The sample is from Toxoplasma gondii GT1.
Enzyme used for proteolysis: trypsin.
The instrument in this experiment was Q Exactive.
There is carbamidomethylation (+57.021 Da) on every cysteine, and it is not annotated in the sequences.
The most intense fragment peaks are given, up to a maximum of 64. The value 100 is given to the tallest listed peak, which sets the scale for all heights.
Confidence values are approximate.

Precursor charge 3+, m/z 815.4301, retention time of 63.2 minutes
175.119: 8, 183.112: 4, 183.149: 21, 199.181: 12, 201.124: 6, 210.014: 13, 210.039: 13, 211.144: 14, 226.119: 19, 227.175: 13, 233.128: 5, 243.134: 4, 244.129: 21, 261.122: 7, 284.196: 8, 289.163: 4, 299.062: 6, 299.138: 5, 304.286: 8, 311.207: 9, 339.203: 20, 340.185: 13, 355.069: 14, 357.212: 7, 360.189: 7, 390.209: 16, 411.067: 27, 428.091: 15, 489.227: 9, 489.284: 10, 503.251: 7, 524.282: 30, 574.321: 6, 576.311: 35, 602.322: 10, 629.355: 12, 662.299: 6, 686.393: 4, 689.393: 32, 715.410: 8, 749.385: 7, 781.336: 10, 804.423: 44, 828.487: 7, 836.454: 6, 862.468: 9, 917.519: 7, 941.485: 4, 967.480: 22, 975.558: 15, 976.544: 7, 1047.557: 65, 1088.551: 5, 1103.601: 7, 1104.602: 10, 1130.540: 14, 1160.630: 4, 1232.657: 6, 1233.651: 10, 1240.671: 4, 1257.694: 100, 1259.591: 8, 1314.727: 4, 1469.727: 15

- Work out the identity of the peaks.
  y(7) 804.423
y(5) 576.311
y(6) 689.393
y(8) 967.480
y(3) 390.209
y(12) 1469.727
b(8) 975.558
y(9) 1130.540
EIP internal 340.185
b(2) 227.175
a(2) 199.181
y(4) 489.284
PLEYYD internal 781.336
PYVEI internal 602.322
b(7) 862.468
y(10) 1259.591
b(6)-H2O 715.410
y(1) 175.119
PLEY internal 503.251
PYV internal 360.189
b(11) 1314.727
y(2) 289.163

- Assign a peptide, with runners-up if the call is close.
  LLFPYVEIPLEYYDLSVTNR (confidence 99%)

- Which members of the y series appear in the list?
  y1, y2, y3, y4, y5, y6, y7, y8, y9, y10 and y12.

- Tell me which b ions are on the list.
  b2, b7, b8 and b11.

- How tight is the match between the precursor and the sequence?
  A theoretical m/z of 815.4298 puts the error at +0.4 ppm.

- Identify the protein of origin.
  isocitrate dehydrogenase (NADP(+)) (TGGT1_313140, S7W894), residues 202 to 221.